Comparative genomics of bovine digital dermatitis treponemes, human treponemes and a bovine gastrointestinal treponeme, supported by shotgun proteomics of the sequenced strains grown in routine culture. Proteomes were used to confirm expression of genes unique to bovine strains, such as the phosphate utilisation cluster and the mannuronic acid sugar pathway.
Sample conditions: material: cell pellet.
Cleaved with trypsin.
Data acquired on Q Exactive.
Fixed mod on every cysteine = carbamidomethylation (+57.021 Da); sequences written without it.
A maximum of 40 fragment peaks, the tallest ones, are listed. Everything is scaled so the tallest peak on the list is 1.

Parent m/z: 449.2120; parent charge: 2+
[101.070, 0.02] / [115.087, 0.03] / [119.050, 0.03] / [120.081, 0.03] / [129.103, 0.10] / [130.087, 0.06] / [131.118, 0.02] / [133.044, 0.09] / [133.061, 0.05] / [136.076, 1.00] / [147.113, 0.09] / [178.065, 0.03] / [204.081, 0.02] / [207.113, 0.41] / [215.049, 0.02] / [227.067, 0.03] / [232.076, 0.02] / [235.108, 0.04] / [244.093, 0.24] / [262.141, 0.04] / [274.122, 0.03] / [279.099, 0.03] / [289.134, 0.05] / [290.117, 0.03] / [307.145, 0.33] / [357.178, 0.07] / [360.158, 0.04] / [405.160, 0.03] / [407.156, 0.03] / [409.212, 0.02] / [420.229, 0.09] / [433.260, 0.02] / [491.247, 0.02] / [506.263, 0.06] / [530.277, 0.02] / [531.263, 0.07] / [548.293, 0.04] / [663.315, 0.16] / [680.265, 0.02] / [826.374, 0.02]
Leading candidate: AYDQLCK, very high
Mods: only the fixed ones
Elemental formula: C38H60N10O13S
Monoisotopic mass: 896.4062 Da
Error: +3.6 ppm
Explained intensity: 84%
From protein: Pyruvate, phosphate dikinase (HMPREF9195_01459, A0AA87NQM2)
Protein positions: 316-322
Measured neutral mass: 896.409 Da
Residues whose order the peaks leave open: none
Identified fragments: imm(Y) = 136.076; a2 = 207.113; y2 = 307.145; internal-DQ = 244.093; y5 = 663.315; y1-H2O = 129.103; y3 = 420.229; y1 = 147.113; imm(C(cam)) = 133.044; y4-NH3 = 531.263; internal-DQL = 357.178; y1-NH3 = 130.087; y2-H2O = 289.134; b2 = 235.108; y4 = 548.293; internal-LC = 274.122; y2-NH3 = 290.117; internal-YDQ = 407.156; internal-YD = 279.099; y6 = 826.374; imm(Q) = 101.070; y4-H2O = 530.277